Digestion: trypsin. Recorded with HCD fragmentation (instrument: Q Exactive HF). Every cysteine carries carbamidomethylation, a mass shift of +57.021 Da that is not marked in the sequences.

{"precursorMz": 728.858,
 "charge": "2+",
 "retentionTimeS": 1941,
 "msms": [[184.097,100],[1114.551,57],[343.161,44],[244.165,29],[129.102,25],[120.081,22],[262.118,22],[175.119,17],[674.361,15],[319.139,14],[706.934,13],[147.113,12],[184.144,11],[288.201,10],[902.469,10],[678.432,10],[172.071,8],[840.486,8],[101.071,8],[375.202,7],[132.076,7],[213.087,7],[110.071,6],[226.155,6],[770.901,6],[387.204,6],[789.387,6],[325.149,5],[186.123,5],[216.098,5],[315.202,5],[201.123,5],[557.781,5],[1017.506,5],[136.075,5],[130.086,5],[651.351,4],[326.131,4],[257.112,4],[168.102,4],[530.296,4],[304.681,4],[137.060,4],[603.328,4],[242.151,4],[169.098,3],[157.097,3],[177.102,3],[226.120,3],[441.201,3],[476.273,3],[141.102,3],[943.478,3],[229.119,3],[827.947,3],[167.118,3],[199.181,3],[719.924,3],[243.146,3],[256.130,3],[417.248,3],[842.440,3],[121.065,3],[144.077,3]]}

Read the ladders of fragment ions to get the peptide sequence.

At charge 2+, a precursor m/z of 728.858 gives a neutral mass of 1455.701 Da.

y ions in order from the C-terminus, measured from water plus a proton (19.018):
y1 175.119: +156.101 = R
y2 288.201: +113.082 = L/I
y3 417.248: +129.047 = E
y4 603.328: +186.080 = W
y5 674.361: +71.033 = A
y6 789.387: +115.026 = D
y7 902.469: +113.082 = L/I
y8 1017.506: +115.037 = D
y9 1114.551: +97.045 = P
From the end of the y ladder to the whole peptide (MH+): 342.16 = a gap that this step does not resolve

Partial sequence: [gap 342.16]PDLDAWELR. L stands for leucine or isoleucine, which have the same mass.

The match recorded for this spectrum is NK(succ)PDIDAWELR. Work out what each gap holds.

The gap of 342.16 is NK(succ), calculated 342.154.
The whole peptide comes to 1455.699 Da, against 1455.701 measured.

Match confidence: 90%
Ion assignments: y1 = 175.119; y2 = 288.201; b2-H2O = 325.149; b2-NH3 = 326.131; b2 = 343.161; y3 = 417.248; y9++ = 557.781; y4 = 603.328; y5 = 674.361; y6 = 789.387; y7 = 902.469; y8 = 1017.506; y9 = 1114.551